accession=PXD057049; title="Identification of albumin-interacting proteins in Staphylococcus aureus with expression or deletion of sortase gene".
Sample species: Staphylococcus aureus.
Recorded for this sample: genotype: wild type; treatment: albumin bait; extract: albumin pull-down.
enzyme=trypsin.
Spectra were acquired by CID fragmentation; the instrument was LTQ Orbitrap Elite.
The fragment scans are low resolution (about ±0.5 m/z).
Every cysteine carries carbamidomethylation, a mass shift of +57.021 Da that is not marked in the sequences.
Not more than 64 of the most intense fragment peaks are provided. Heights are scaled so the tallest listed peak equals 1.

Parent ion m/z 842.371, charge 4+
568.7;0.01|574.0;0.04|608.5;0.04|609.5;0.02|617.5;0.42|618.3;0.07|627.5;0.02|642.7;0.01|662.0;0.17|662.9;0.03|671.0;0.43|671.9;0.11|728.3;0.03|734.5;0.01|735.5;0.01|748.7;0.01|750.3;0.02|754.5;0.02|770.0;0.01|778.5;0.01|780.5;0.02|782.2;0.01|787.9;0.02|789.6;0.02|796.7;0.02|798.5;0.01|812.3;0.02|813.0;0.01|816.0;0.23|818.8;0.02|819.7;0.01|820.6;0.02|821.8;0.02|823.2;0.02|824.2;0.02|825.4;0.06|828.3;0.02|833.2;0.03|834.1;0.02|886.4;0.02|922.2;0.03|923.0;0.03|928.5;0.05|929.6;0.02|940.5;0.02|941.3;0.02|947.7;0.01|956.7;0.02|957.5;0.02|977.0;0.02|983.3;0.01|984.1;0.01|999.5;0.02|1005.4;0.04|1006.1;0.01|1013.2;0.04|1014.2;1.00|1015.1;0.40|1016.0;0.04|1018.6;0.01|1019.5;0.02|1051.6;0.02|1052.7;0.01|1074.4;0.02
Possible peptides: not identified
Measured neutral mass: 3365.455 Da